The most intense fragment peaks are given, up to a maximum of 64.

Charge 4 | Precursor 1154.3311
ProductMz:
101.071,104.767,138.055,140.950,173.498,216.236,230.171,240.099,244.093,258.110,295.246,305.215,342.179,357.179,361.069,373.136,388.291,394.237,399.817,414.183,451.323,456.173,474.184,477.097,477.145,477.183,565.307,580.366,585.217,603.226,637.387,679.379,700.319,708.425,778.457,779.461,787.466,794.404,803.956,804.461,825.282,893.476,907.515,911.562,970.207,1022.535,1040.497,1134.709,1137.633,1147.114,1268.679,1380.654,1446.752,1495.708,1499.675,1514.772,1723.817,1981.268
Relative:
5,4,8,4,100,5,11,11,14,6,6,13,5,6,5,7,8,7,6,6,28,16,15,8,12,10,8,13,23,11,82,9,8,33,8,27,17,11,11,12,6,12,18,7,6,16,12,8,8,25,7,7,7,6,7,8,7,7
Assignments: y1 +K[TMTpro] (451.323), y2 +E (580.366), y3 +G (637.387), y4 +A (708.425), y5 +A (779.461), y7 +GA (907.515), y8 +D (1022.535), y17^2 (1147.114), b2 +[Acetyl]-SQ (258.110), b3 +D (373.136), b4 +T (474.184), b5 +E (603.226), b9 (1380.654), b10 +D (1495.708), b12 +VE (1723.817), b15^2 +LNE (1040.497), b2-18 (240.099), b4-18 (456.173), b5-18 (585.217), int(QD) (244.093), int(ELN) (357.179), int(PMNA) (414.183), int(DMK[TMTpro]) (679.379), int(PEK[TMTpro]Q) (787.466), int(DMK[TMTpro]D) (794.404), Imm-Q (101.071), intact tag (305.215)
Suggested sequence: [Acetyl]-SQDTEVDMK[TMTpro]DVELNELEPEK[TMTpro]QPMNAADGAAAGEK[TMTpro] (0.90)
PTMs: acetylation on the N-terminus, a TMTpro tag on K9, a TMTpro tag on K20 and a TMTpro tag on K34 | Theoretical neutral mass: 4613.2935 Da | Mass error: +0.4 ppm | Intensity explained: 57% | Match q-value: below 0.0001 | From protein: Amino acid transporter heavy chain SLC3A2 (Slc3a2, P10852) | Species: Mus musculus | Neutral mass: 4613.295 Da | Residues whose order the peaks leave open: S1-Q2, V6-K9, V11-E12, L13-E15, L16-E17, P18-A26, G28-A29

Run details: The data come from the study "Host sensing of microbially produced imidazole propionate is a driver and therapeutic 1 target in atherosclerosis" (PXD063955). Sampled organism(s): Mus musculus. Protease: trypsin. Acquired on Orbitrap Fusion with HCD.